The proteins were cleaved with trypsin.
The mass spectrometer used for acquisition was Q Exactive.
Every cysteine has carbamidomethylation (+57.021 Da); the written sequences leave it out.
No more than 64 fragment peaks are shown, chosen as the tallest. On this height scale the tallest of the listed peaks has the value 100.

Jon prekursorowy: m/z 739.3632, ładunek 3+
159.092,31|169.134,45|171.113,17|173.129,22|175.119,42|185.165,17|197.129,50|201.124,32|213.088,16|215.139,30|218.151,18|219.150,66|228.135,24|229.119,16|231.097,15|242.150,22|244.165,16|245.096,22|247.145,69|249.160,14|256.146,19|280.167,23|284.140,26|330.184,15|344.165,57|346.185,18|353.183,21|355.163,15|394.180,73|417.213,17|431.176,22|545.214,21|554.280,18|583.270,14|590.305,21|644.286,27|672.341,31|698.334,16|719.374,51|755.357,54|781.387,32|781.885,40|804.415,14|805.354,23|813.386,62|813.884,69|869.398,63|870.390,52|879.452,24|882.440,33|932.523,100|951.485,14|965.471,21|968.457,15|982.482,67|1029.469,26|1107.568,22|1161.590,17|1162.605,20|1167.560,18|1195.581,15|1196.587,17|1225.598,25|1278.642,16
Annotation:
* 247.145 = y4++
* 719.374 = y6
* 882.440 = y7
* 201.124 = y2-NH3
* 215.139 = a2
* 1029.469 = y8
* 1225.598 = y10
* 353.183 = b3-H2O
* 965.471 = y8-CH4SO
* 218.151 = y2
* 583.270 = b5-H2O
ID: ELQETVQYPVM(+15.99)YPEQFAK - fairly confident
Modifications: oxidation on M11 | Chemical formula: C101H150N22O32S | Explained intensity: 17% | Stretches of unproven order: E1-Y8, P9-V10, P13-E14, Q15-F16, A17-K18